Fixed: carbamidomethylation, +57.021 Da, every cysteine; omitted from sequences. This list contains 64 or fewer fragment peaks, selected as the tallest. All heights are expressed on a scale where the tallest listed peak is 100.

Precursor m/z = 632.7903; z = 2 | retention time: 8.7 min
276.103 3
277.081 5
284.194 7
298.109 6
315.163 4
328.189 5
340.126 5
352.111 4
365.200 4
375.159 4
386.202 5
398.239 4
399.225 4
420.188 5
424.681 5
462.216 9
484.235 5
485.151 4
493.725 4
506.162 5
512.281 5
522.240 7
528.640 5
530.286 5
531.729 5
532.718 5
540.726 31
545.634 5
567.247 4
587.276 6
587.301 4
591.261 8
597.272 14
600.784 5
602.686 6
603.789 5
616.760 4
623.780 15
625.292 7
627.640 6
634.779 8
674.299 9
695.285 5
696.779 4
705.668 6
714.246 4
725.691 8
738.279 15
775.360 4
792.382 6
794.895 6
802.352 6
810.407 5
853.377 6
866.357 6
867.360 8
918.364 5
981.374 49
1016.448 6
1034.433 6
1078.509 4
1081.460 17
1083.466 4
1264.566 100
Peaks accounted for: b3 at 284.194 | y3-18 at 315.163 | b4 at 399.225 | y7-18(2+) at 424.681 | y4 at 462.216 | y9-18(2+) at 531.729 | y9(2+) at 540.726 | y5 at 591.261 | y10(2+) at 597.272 | precursor-64(2+) at 600.784 | precursor-18(2+) at 623.780 | y6-64 at 674.299 | y7-64 at 802.352 | y7 at 866.357 | y8 at 981.374 | y9-64 at 1016.448 | precursor at 1264.566
Interpretation: ALVDQM[Oxidation]EEEGK
P(correct): 99%
Modified residues: oxidation on M6
Elemental formula: C51H85N13O22S
Theoretical neutral mass: 1263.5653 Da
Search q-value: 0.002
Precursor neutral mass: 1263.566 Da

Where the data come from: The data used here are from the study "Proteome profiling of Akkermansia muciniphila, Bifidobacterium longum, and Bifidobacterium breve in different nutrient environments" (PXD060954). Sample from Akkermansia muciniphila ATCC BAA-835. The sample: strain: ATCC BAA-835; treatment: monoculture; medium: BHI base medium; material: cell pellet; time: 24 h. Peptides were generated by digestion with trypsin. Analysis was carried out on timsTOF Pro.